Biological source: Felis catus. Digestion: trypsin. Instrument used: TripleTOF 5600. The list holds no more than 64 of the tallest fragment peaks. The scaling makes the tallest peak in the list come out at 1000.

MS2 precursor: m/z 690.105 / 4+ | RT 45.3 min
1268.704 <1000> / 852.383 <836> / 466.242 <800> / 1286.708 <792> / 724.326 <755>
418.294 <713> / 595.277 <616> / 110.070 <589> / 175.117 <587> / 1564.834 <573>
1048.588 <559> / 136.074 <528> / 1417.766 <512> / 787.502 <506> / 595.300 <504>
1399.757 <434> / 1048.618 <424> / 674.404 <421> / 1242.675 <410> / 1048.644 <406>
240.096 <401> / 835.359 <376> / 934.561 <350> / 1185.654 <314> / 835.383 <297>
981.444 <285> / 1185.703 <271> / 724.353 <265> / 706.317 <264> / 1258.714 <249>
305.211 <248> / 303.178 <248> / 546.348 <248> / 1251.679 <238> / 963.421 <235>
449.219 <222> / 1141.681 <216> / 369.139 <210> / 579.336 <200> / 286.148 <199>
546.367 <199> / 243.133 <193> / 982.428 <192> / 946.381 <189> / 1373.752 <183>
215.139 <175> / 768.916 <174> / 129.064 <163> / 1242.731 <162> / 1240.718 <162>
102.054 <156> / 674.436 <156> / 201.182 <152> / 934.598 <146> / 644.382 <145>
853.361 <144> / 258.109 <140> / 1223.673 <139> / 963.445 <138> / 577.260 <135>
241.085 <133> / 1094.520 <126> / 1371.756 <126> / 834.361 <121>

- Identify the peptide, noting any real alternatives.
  {"(itraq8)-LQQLFNHTMFVLEQEEYQR": "almost certain"}

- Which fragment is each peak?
  102.054 -> immonium E; 110.070 -> immonium H; 136.074 -> immonium Y; 175.117 -> y1+; 215.139 -> internal LE-CO; 240.096 -> internal EQ-H2O; 243.133 -> internal LE; 258.109 -> internal EQ; 286.148 -> y2-NH3+; 303.178 -> y2+; 305.211 -> intact tag; 418.294 -> b1+; 449.219 -> y3-NH3+; 466.242 -> y3+; 546.348 -> b2+; 595.277 -> y4+; 674.404 -> b3+; 706.317 -> y5-H2O+; 724.326 -> y5+; 787.502 -> b4+; 834.361 -> y6-H2O+; 835.359 -> y6-NH3+; 852.383 -> y6+; 934.561 -> b5+; 963.421 -> y7-H2O+; 981.444 -> y7+; 1048.618 -> b6+; 1094.520 -> y8+; 1185.654 -> b7+; 1258.714 -> a8+; 1268.704 -> b8-H2O+; 1286.708 -> b8+; 1399.757 -> b9-H2O+; 1417.766 -> b9+; 1564.834 -> b10+

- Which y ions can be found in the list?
  y1, y2, y3, y4, y5, y6, y7 and y8.

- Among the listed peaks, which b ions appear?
  b1, b2, b3, b4, b5, b6, b7, b8, b9 and b10.